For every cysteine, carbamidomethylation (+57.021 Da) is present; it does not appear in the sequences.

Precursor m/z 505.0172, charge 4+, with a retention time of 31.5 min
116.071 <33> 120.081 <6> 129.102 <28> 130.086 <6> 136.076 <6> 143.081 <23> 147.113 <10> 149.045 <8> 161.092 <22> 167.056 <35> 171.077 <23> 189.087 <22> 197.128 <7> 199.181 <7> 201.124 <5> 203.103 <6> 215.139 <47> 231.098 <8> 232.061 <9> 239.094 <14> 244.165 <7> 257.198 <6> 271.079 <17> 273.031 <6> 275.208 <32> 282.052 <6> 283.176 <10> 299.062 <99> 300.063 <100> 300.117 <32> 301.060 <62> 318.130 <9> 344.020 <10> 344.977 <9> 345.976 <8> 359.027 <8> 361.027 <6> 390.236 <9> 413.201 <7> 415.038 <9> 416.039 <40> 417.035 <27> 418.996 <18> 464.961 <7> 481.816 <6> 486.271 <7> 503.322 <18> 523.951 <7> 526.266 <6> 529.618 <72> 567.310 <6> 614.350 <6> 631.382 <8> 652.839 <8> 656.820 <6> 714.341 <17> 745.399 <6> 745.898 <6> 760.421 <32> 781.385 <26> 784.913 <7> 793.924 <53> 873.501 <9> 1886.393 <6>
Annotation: 129.102 y1-H2O, 130.086 y1-NH3, 147.113 y1, 161.092 a2, 171.077 b2-H2O, 189.087 b2, 257.198 y2-H2O, 275.208 y2, 283.176 int PGK, 300.117 b3-H2O, 318.130 b3, 390.236 y3, 413.201 b4-H2O, 503.322 y4, 526.266 int PGKNE, 529.618 y14^3+, 567.310 y15^3+, 614.350 y5-NH3, 631.382 y5, 652.839 y11^2+, 745.399 y13^2+, 745.898 y13^2+ isotope, 760.421 y6, 784.913 y14-H2O^2+, 793.924 y14^2+, 873.501 y7
Top candidate: STELPGKNESTIEQIDKK, 99%
Calculated mass: 2016.0375 Da
Error: +1.1 ppm
Protein: Tyrosine-protein phosphatase non-receptor type 12 (PTPN12, Q05209)
Location: 412-429
Organism: Homo sapiens
Order taken from the database: S1-T2, G6-K7, N8-T11

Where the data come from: The biological source of the sample is Homo sapiens. The protease used was trypsin. Tandem mass spectra were obtained by HCD.